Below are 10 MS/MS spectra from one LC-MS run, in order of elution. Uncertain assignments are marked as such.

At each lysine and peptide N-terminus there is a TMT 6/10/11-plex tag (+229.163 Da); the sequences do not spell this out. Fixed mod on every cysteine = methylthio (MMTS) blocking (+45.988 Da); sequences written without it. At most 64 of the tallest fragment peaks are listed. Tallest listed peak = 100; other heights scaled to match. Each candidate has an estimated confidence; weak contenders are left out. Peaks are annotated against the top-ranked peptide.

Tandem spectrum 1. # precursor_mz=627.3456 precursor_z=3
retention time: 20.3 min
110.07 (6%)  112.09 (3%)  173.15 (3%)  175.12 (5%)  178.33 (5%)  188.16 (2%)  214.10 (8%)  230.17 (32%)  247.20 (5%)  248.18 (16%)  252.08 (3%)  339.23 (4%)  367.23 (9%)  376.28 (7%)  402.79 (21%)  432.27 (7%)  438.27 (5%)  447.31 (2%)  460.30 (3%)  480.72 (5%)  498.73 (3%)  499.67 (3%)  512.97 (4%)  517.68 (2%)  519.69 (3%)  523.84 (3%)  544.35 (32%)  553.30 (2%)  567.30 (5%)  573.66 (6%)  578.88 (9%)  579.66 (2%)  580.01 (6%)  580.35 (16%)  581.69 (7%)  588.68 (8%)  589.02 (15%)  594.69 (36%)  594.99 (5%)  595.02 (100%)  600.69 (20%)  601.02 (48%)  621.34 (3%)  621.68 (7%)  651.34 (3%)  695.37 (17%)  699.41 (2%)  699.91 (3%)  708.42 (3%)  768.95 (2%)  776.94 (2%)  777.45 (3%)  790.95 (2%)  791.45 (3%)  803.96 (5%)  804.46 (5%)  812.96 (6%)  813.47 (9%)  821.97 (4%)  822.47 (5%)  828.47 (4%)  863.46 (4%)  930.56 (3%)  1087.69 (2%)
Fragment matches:
376.28  y1
447.31  y2
402.79  y3 2+
460.30  y4 2+
1087.69  y6
544.35  y6 2+
367.23  b1
438.27  b2
708.42  y10-H3PO4 2+
695.37  b5-H3PO4
863.46  b7-H3PO4
339.23  a1
594.69  prec-H3PO4 3+
621.34  prec-H2O 3+
110.07  H immonium
230.17  whole tag
Sequence: HASTS(ph)PADKAK, 0.55 / HAS(ph)TSPADKAK, 0.35 / HAST(ph)SPADKAK, 0.10
Protein: E3 ubiquitin-protein ligase UBR4 (Ubr4, A2AN08); Protein positions: 1757-1767; Species: Mus musculus

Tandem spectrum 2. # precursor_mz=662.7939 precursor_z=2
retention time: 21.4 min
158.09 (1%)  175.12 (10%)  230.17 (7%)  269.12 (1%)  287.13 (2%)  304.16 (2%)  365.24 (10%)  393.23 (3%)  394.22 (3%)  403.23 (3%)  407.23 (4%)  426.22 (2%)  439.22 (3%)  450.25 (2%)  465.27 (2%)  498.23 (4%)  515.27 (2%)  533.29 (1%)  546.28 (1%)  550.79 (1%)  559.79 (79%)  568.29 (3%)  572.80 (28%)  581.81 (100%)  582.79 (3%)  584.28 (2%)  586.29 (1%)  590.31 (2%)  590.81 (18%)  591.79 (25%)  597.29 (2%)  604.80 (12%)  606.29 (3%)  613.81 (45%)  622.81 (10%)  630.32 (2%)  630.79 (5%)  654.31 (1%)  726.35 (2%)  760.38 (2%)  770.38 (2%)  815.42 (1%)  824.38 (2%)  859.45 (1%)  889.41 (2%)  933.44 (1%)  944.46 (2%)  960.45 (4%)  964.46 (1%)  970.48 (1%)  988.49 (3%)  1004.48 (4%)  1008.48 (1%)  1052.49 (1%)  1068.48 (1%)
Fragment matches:
175.12  y1
304.16  y2
403.23  y3
393.23  b1
450.25  b2
597.29  b3
654.31  b4
158.09  y1-NH3
287.13  y2-NH3
630.32  y6-H3PO4
533.29  b3-CH4SO
590.31  b4-CH4SO
824.38  b6-H3PO4
1052.49  b8-H3PO4
365.24  a1
613.81  prec-H3PO4 2+
630.79  prec-CH4SO 2+
230.17  whole tag
Sequence: YGM(ox)GTS(ph)VER, 0.65 / YGM(ox)GT(ph)SVER, 0.35
Protein: Pyruvate dehydrogenase E1 component subunit alpha, somatic form, mitochondrial (Pdha1, P35486); Protein positions: 227-235; Species: Mus musculus

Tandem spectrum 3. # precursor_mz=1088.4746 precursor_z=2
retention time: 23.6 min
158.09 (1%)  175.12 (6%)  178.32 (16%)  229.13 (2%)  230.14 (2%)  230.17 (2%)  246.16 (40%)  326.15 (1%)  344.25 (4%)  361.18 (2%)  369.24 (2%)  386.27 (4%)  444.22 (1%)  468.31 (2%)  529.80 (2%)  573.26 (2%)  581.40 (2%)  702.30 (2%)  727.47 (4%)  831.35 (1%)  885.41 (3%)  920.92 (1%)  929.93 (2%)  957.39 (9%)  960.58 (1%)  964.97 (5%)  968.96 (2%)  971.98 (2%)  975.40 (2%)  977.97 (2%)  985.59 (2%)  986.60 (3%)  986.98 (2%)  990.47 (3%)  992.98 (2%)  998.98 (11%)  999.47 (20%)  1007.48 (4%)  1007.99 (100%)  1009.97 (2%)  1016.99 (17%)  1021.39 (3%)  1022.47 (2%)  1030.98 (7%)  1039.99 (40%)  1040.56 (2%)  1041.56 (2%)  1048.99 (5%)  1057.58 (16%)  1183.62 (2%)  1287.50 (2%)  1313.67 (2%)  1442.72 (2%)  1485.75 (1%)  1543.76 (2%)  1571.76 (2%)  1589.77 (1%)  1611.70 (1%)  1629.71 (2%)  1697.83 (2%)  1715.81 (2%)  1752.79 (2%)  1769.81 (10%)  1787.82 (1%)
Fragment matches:
175.12  y1
246.16  y2
361.18  y3
386.27  b1
727.47  b4
1057.58  b7
158.09  y1-NH3
229.13  y2-NH3
444.22  y4-CH4SO
573.26  y5-CH4SO
702.30  y6-CH4SO
831.35  y7-CH4SO
1021.39  y9-H3PO4
468.31  b2-NH3
581.40  b3-NH3
1040.56  b7-NH3
1183.62  b9-H3PO4
957.39  b14-NH3 2+
230.17  whole tag
Sequence: RVIENTDGS(ph)EEEM(ox)DAR, 0.90
Precursor mass error: -0.3 ppm; Protein: Myosin-11 (Myh11, O08638); Protein positions: 1946-1961; Species: Mus musculus

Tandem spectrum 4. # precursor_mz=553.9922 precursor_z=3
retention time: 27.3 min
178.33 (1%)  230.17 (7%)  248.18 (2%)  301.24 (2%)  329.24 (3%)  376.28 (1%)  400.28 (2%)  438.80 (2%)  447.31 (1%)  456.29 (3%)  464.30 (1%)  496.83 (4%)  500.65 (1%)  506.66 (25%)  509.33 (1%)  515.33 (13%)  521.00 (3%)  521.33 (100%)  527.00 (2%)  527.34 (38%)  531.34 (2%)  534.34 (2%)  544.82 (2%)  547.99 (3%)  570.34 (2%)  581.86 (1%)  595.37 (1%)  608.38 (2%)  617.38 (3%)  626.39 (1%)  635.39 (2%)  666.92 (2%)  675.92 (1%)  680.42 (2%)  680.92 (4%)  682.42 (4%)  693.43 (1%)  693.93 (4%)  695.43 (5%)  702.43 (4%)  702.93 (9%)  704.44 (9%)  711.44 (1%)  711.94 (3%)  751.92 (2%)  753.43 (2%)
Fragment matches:
376.28  y1
447.31  y2
534.34  y3
635.39  y4
496.83  y5 2+
329.24  b1
400.28  b2
617.38  y4-H2O
531.34  y6-H3PO4 2+
581.86  y7-H3PO4 2+
570.34  b4-H3PO4
464.30  b5-H3PO4 2+
301.24  a1
521.33  prec-H3PO4 3+
547.99  prec-H2O 3+
230.17  whole tag
Sequence: VATS(ph)KTSAK, 0.90 / VAT(ph)SKTSAK, 0.05
Precursor mass error: -1.7 ppm; Protein: Titin (Ttn, A2ASS6); Protein positions: 2699-2707; Species: Mus musculus

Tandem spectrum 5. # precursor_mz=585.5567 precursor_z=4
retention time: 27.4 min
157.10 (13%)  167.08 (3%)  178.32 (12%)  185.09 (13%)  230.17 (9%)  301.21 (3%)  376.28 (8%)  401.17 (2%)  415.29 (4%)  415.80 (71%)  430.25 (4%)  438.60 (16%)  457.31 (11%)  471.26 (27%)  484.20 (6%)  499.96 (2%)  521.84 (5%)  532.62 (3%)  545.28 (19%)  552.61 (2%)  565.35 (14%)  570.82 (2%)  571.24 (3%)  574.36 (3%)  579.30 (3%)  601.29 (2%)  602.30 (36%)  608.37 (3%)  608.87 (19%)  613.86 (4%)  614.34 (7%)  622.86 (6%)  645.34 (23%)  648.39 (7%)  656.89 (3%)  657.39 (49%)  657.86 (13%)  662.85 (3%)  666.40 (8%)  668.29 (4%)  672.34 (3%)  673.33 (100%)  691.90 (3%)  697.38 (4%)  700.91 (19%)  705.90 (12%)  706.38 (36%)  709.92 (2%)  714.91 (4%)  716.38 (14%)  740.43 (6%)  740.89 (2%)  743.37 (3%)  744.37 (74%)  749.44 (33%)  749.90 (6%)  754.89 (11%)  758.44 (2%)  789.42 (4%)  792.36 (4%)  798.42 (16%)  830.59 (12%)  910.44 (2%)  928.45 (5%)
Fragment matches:
376.28  y1
830.59  y3
415.80  y3 2+
570.82  y5 2+
614.34  y6 2+
657.86  y7 2+
706.38  y8 2+
471.26  y8 3+
749.90  y9 2+
798.42  y10 2+
532.62  y10 3+
301.21  b1
430.25  b2
545.28  b3
602.30  b4
673.33  b5
744.37  b6
928.45  b8
457.31  y4-H3PO4 2+
521.84  y5-H3PO4 2+
565.35  y6-H3PO4 2+
608.87  y7-H3PO4 2+
657.39  y8-H3PO4 2+
697.38  y8-H2O 2+
700.91  y9-H3PO4 2+
740.89  y9-H2O 2+
749.44  y10-H3PO4 2+
789.42  y10-H2O 2+
910.44  b8-H2O
645.34  a5
716.38  a6
157.10  internal PS-CO
167.08  internal PS-H2O
185.09  internal PS
401.17  internal PSSE
230.17  whole tag
Sequence: AEDGAAPSPSSET(ph)PKK, 0.99
Precursor mass error: -2.1 ppm; Protein: Myristoylated alanine-rich C-kinase substrate (Marcks, P26645); Protein positions: 131-146; Species: Mus musculus

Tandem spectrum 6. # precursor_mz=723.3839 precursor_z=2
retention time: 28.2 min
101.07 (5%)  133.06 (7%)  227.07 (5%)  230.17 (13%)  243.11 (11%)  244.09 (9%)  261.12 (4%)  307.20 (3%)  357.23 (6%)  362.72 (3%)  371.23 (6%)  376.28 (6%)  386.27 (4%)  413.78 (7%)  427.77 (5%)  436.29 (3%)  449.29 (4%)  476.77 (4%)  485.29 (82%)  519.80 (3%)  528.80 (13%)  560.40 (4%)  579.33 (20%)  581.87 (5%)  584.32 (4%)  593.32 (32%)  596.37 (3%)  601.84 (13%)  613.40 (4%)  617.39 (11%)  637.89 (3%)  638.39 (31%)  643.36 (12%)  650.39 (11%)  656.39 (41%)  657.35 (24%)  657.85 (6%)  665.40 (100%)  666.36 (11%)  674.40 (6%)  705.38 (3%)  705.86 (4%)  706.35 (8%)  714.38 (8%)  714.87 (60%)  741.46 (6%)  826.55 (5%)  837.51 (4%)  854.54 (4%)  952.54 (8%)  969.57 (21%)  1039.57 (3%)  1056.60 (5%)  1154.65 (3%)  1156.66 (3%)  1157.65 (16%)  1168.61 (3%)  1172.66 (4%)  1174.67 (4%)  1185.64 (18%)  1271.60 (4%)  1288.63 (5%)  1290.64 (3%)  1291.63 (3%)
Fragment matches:
133.06  y1
261.12  y2
386.27  b1
613.40  b3
741.46  b4
854.54  b5
427.77  b5 2+
969.57  b6
485.29  b6 2+
1056.60  b7
528.80  b7 2+
1185.64  b8
593.32  b8 2+
657.35  b9 2+
243.11  y2-H2O
244.09  y2-NH3
596.37  b3-NH3
837.51  b5-NH3
952.54  b6-NH3
476.77  b6-NH3 2+
1039.57  b7-NH3
519.80  b7-H2O 2+
1168.61  b8-NH3
584.32  b8-H2O 2+
826.55  a5
1157.65  a8
714.38  prec-H2O 2+
714.87  prec-NH3 2+
101.07  Q immonium
230.17  whole tag
Sequence: RLNQLDSEQN, 0.99
Precursor mass error: +4.1 ppm; Protein: Leucine-rich single-pass membrane protein 1 (Lsmem1, Q3UQS2); Protein positions: 119-128; Species: Mus musculus

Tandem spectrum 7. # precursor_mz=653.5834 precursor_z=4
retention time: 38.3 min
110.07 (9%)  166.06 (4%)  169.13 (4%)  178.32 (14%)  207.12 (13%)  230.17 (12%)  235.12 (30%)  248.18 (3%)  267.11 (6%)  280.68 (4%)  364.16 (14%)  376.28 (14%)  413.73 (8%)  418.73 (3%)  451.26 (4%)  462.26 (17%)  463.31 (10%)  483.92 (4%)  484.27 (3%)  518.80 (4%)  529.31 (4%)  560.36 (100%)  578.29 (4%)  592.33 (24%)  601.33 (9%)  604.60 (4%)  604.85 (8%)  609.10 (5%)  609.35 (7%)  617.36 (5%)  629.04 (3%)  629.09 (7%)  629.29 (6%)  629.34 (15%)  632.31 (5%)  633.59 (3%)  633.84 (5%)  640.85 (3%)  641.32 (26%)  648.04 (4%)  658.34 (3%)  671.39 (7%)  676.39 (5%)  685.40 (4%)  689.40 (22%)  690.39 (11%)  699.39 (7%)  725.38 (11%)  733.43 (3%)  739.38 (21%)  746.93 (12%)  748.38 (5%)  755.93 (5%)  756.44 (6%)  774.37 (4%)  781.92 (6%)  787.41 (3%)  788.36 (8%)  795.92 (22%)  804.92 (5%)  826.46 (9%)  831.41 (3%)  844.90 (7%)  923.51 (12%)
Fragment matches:
376.28  y1
463.31  y2
560.36  y3
280.68  y3 2+
689.40  y4
826.46  y5
413.73  y5 2+
923.51  y6
462.26  y6 2+
518.80  y7 2+
578.29  b6 2+
788.36  b10 2+
844.90  b11 2+
671.39  y4-H2O
484.27  b3-H3PO4
529.31  b6-H3PO4 2+
641.32  b8-H3PO4 2+
739.38  b10-H3PO4 2+
795.92  b11-H3PO4 2+
629.09  prec-H3PO4 4+
207.12  internal PH-CO
235.12  internal PH
267.11  internal HE
364.16  internal PHE
110.07  H immonium
230.17  whole tag
629.34  prec-H3PO4 4+ 13C
Sequence: ANS(ph)KSEGS(ph)PVLPHEPSK, 0.70 / ANSKS(ph)EGS(ph)PVLPHEPSK, 0.30
Protein: Traf2 and NCK-interacting protein kinase (Tnik, P83510); Protein positions: 733-749; Species: Mus musculus

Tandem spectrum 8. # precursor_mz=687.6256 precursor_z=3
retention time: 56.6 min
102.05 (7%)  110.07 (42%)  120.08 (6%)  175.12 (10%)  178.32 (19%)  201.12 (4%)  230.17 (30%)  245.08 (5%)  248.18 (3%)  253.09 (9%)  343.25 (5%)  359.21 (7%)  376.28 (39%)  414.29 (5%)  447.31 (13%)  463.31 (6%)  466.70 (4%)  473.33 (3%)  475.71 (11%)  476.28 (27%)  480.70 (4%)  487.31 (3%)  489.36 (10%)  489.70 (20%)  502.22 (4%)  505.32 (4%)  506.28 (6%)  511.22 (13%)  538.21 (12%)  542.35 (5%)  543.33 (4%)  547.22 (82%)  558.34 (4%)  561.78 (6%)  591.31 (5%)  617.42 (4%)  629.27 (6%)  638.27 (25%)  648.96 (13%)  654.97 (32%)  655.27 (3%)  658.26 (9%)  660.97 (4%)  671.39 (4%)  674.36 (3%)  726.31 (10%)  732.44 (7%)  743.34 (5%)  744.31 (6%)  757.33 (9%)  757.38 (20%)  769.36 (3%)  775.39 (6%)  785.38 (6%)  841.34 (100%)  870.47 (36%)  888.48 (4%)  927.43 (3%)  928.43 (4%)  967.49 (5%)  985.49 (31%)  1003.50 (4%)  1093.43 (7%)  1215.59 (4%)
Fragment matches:
175.12  y1
476.28  y4
591.31  y5
359.21  b1
506.28  b2
726.31  b4
841.34  b5
489.70  b6 2+
1093.43  b7
547.22  b7 2+
757.38  y7-H3PO4
870.47  y8-H3PO4
985.49  y9-H3PO4
561.78  y10-H3PO4 2+
480.70  b6-H2O 2+
538.21  b7-H2O 2+
638.27  b9-H3PO4 2+
744.31  b11-H3PO4 2+
654.97  prec-H3PO4 3+
201.12  internal SL
253.09  internal DH
102.05  E immonium
110.07  H immonium
120.08  F immonium
230.17  whole tag
Sequence: EFCADHDIS(ph)PDTSLR, 0.99
Precursor mass error: -1.6 ppm; Protein: MKIAA3013 protein (Scaf11, Q6ZPE9); Protein positions: 517-531; Species: Mus musculus

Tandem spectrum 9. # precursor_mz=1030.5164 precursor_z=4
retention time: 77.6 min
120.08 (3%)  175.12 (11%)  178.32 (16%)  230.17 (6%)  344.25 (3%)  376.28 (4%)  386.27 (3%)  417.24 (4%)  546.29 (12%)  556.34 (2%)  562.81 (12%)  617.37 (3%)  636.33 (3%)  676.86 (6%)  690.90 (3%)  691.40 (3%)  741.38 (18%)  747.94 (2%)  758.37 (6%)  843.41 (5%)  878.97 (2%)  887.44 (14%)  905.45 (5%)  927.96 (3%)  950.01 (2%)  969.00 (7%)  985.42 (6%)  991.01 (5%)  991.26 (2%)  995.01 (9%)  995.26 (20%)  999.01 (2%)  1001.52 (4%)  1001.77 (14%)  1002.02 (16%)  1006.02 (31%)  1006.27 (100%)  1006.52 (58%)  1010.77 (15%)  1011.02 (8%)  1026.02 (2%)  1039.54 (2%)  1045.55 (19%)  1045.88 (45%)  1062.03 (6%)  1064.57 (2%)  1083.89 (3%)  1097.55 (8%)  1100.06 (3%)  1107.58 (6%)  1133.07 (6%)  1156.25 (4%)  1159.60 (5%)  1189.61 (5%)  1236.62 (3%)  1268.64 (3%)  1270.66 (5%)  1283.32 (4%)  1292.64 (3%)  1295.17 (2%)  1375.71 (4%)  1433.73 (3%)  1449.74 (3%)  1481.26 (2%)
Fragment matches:
175.12  y1
417.24  y3
546.29  y4
758.37  y6
562.81  y9 2+
676.86  y11 2+
741.38  y12 2+
969.00  y17 2+
1062.03  y19 2+
1097.55  y20 2+
1133.07  y21 2+
1189.61  y22 2+
1375.71  y26 2+
1045.55  y29 3+
1083.89  y30 3+
386.27  b1
985.42  b6
927.96  b14 2+
1107.58  y9-NH3
1236.62  y10-NH3
556.34  b3-H3PO4
887.44  b6-H3PO4
636.33  b9-H3PO4 2+
878.97  b14-H3PO4 2+
950.01  b16-H3PO4 2+
1100.06  b20-H3PO4 2+
1270.66  b23-H3PO4 2+
1006.02  prec-H3PO4 4+
1026.02  prec-H2O 4+
230.17  whole tag
1006.27  prec-H3PO4 4+ 13C
1006.52  prec-H3PO4 4+ 13C2
1045.88  y29 3+ 13C
Sequence: RTS(ph)SEDLRDATSLLAAGEGGLLDEVEPLRPDELER, 0.40 / RTSS(ph)EDLRDATSLLAAGEGGLLDEVEPLRPDELER, 0.35 / RT(ph)SSEDLRDATSLLAAGEGGLLDEVEPLRPDELER, 0.25
Protein: SLAIN motif-containing protein 2 (Slain2, Q8CI08); Protein positions: 85-119; Species: Mus musculus

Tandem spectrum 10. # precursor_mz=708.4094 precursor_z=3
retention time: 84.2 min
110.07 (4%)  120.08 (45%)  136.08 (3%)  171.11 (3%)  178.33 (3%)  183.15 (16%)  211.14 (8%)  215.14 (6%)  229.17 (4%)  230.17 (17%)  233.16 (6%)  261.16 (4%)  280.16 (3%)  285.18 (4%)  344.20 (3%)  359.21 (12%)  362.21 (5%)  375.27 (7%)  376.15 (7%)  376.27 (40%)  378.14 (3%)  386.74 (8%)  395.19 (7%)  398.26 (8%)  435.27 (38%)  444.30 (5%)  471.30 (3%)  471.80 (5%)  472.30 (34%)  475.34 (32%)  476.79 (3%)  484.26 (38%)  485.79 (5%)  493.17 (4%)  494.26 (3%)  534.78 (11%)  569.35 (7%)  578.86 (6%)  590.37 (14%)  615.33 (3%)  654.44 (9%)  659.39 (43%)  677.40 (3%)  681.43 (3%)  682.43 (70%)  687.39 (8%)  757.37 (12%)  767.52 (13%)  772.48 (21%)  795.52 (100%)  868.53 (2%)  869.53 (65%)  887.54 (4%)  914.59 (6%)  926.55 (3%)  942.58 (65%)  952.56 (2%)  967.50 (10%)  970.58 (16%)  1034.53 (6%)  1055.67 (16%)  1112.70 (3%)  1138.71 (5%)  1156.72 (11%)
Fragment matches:
376.27  y1
475.34  y2
590.37  y3
757.37  y4
967.50  y6
484.26  y6 2+
534.78  y7 2+
359.21  b1
472.30  b2
569.35  b3
682.43  b4
795.52  b5
942.58  b6
1055.67  b7
1156.72  b8
659.39  y4-H3PO4
772.48  y5-H3PO4
386.74  y5-H3PO4 2+
869.53  y6-H3PO4
435.27  y6-H3PO4 2+
970.58  y7-H3PO4
485.79  y7-H3PO4 2+
1138.71  b8-H2O
444.30  a2
654.44  a4
767.52  a5
914.59  a6
183.15  internal LP-CO
211.14  internal LP
215.14  internal IT
233.16  internal IF-CO
261.16  internal IF
344.20  internal FIT-H2O
362.21  internal FIT
378.14  internal PLS(ph)
471.30  internal PLIF
493.17  internal PLS(ph)D
120.08  F immonium
230.17  whole tag
Sequence: ELPLIFITPLS(ph)DVK, 0.99
Precursor mass error: -1.5 ppm; Protein: Titin (Ttn, A2ASS6); Protein positions: 13626-13639; Species: Mus musculus

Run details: Material from Mus musculus was analysed. Experimental condition: strain: C57BL/6J; material: quadriceps muscle; extract: TiO2 phosphopeptide enrichment (acetyl-lysine flow-through); sex: female; mixed groups: young, aged, aged + Corylin, pooled reference. For digestion, trypsin was used. For these measurements the instrument was Orbitrap Fusion Lumos.